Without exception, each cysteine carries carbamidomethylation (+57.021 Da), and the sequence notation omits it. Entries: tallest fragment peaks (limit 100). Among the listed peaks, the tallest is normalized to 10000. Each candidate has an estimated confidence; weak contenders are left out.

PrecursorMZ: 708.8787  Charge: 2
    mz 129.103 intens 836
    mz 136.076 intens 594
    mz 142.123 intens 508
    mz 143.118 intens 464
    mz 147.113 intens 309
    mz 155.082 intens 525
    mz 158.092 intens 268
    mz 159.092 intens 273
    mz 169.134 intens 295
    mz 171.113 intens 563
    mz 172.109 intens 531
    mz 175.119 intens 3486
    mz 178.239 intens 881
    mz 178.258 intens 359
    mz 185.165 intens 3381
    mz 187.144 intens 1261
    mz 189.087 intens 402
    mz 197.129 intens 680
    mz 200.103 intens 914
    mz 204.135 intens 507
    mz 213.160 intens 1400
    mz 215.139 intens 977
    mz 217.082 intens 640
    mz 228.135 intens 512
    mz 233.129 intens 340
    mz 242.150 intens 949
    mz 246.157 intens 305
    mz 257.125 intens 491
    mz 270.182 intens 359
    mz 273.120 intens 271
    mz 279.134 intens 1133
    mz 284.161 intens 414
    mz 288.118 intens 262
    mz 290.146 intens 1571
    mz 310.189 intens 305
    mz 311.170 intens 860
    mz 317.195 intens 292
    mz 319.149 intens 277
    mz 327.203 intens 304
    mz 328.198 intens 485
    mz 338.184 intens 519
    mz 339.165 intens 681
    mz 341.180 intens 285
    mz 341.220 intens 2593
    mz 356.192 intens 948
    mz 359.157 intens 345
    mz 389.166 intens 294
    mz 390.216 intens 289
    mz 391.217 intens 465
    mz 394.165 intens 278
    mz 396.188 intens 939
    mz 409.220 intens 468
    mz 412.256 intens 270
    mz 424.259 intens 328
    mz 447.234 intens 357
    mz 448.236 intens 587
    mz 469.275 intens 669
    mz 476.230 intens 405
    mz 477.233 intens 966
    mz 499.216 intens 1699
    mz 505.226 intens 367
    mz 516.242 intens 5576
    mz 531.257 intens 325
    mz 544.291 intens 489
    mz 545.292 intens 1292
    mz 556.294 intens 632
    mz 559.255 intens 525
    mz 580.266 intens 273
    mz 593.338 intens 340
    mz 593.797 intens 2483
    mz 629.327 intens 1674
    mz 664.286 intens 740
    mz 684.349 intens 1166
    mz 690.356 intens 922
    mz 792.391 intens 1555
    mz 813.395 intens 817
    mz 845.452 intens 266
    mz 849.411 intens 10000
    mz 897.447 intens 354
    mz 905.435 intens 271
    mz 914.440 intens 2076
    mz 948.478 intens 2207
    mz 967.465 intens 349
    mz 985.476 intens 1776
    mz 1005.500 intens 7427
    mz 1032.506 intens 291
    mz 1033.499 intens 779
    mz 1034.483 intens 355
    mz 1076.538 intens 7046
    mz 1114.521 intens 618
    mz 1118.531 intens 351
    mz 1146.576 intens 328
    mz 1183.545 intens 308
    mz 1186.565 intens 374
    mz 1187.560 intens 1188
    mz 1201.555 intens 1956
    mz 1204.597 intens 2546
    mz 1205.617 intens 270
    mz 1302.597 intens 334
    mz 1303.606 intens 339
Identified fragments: 175.119 -> y1 +R, 290.146 -> y2 +D, 516.242 -> y4 +PE, 629.327 -> y5 +I, 792.391 -> y6 +Y, 849.411 -> y7 +G, 948.478 -> y8 +V, 1005.500 -> y9 +G, 1076.538 -> y10 +A, 1204.597 -> y11 +Q, 213.160 -> b2 +VI, 341.220 -> b3 +Q, 412.256 -> b4 +A, 469.275 -> b5 +G, 158.092 -> y1-NH3, 273.120 -> y2-NH3, 499.216 -> y4-NH3, 1187.560 -> y11-NH3, 593.797 -> y11-H2O^2, 185.165 -> a2, 172.109 -> internal QA-CO, 200.103 -> internal QA, 228.135 -> internal AGV, 242.150 -> internal IQ, 257.125 -> internal QAG, 356.192 -> internal QAGV, 136.076 -> immonium Y
Proposed peptide: VIQAGVGYIPEDR, 0.99
Formula: C63H101N17O20
Calculated monoisotopic mass: 1415.7409 Da
Mass error: +1.4 ppm
Explained intensity: 60%
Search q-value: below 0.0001
Precursor neutral mass: 1415.743 Da
Stretches of unproven order: V1-I2, P10-E11
Apparently also in the isolation window: LTSEATEQFYAR (2+, m/z 708.34): 215.139 -> b2, 246.157 -> y2, 409.220 -> y3, 684.349 -> y5, 813.395 -> y6, 914.440 -> y7, 985.476 -> y8, 1114.521 -> y9, 1201.555 -> y10, 1302.597 -> y11

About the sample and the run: Taxon: Moorella thermoacetica ATCC 39073. Recorded for this sample: strain: ATCC 39073. Proteins were subjected to digestion with trypsin. The instrument in this experiment was Orbitrap Fusion Lumos; ions were fragmented by HCD.